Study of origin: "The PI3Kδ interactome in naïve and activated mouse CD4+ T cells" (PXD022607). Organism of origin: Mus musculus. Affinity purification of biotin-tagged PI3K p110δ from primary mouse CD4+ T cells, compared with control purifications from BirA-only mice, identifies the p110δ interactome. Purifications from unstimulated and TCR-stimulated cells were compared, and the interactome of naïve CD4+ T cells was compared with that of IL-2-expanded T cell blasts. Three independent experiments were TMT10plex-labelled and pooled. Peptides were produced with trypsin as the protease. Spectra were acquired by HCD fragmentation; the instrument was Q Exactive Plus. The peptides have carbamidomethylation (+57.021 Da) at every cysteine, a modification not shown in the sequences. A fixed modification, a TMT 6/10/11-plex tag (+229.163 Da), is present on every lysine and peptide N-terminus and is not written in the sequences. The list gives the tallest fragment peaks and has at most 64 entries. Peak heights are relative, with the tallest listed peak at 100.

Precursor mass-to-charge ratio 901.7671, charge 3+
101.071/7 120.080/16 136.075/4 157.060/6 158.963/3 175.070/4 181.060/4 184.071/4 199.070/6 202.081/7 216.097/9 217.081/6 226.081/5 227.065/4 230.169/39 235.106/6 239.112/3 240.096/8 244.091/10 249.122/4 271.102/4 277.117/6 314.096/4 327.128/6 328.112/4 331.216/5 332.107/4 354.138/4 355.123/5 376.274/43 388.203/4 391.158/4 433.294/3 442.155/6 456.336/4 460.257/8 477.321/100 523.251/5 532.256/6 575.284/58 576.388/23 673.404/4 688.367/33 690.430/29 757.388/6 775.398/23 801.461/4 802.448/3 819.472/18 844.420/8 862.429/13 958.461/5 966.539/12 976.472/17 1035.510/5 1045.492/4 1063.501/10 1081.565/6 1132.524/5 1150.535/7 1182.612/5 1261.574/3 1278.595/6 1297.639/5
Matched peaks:
m/z 101.071: immonium Q
m/z 120.080: immonium F
m/z 157.060: int(SS-H2O)
m/z 175.070: int(SS)
m/z 184.071: int(SN-H2O)
m/z 199.070: int(DT-H2O)
m/z 202.081: int(SN)
m/z 216.097: int(SQ)
m/z 217.081: int(DT)
m/z 230.169: tag ion
m/z 244.091: int(QD)
m/z 249.122: int(FE-CO)
m/z 277.117: int(FE)
m/z 314.096: int(DTD-H2O)
m/z 331.216: b1+
m/z 332.107: int(DTD)
m/z 376.274: y1+
m/z 391.158: int(FEN)
m/z 460.257: b2+
m/z 477.321: y2+
m/z 575.284: b3+
m/z 576.388: y3+
m/z 673.404: y4-NH3+
m/z 688.367: b4+
m/z 690.430: y4+
m/z 757.388: b5-H2O+
m/z 775.398: b5+
m/z 801.461: y5-H2O+
m/z 802.448: y5-NH3+
m/z 819.472: y5+
m/z 844.420: b6-H2O+
m/z 862.429: b6+
m/z 958.461: b7-H2O+
m/z 966.539: y6+
m/z 976.472: b7+
m/z 1035.510: a8+
m/z 1045.492: b8-H2O+
m/z 1063.501: b8+
m/z 1081.565: y7+
m/z 1132.524: b9-H2O+
m/z 1150.535: b9+
m/z 1182.612: y8+
m/z 1261.574: b10-NH3+
m/z 1278.595: b10+
m/z 1297.639: y9+
Candidates:
  TEDISSNSSQQDTDFENVTK (prob. 0.99)
Elemental formula: C106[13C]8H181N27[15N]2O46 | Calculated monoisotopic mass: 2702.2925 Da | Mass error: -4.8 ppm | Bonds covered: 19 of 19 | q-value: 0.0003 | Protein match: Biorientation of chromosomes in cell division protein 1-like 1 (Bod1l, E9Q6J5) | Residues: 1130-1149 | Taxon: Mus musculus | Stretches of unproven order: none